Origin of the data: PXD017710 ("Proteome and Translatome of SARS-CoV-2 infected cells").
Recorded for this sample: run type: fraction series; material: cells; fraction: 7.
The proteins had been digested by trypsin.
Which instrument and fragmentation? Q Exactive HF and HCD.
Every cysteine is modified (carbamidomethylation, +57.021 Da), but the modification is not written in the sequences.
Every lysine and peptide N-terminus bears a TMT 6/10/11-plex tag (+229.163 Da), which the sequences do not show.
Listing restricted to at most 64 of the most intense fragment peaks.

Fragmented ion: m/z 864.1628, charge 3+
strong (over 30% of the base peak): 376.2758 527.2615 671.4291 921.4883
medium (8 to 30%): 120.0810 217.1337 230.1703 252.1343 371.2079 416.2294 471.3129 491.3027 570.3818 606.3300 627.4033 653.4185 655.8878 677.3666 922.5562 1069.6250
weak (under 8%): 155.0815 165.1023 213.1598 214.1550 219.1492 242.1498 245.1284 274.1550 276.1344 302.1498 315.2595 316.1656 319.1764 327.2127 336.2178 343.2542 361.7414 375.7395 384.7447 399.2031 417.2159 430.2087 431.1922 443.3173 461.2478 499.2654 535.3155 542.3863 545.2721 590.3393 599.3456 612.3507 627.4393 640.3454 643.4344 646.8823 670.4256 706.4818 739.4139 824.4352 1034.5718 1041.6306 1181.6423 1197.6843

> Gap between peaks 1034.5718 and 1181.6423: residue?
A residue mass of 147.0684, that of phenylalanine (F), matches the observed gap of 147.0705.

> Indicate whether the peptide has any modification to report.
Nope.

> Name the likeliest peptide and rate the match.
IQVTPPGFQLVFLPFADDK (0.99)

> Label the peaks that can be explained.
* 120.0810 = Imm-F
* 155.0815 = int PG
* 213.1598 = int LV
* 214.1550 = int QL-CO
* 217.1337 = int PF-CO
* 230.1703 = tag ion
* 242.1498 = int QL
* 245.1284 = int PF
* 252.1343 = int PPG
* 276.1344 = int FQ
* 302.1498 = int PGF
* 315.2595 = a1
* 316.1656 = int PFA
* 343.2542 = b1
* 376.2758 = y1
* 399.2031 = int PPGF
* 430.2087 = int PGFQ
* 431.1922 = int PFAD
* 443.3173 = a2
* 461.2478 = y6++
* 471.3129 = b2
* 491.3027 = y2
* 527.2615 = int PPGFQ
* 542.3863 = a3
* 570.3818 = b3
* 606.3300 = y3
* 640.3454 = int PPGFQL
* 643.4344 = a4
* 653.4185 = b4-H2O
* 671.4291 = b4
* 677.3666 = y4
* 824.4352 = y5
* 921.4883 = y6
* 922.5562 = b7
* 1034.5718 = y7
* 1041.6306 = a8
* 1069.6250 = b8
* 1181.6423 = y8
* 1197.6843 = b9

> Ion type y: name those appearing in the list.
y1, y2, y3, y4, y5, y6, y7 and y8.

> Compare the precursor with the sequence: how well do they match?
Compared with the calculated m/z (864.1610), the error amounts to +2.1 ppm.

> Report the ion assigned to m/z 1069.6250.
Ion: b8. m/z: 1069.6250. Corresponds to the first 8 residues (IQVTPPGF), charge 1+.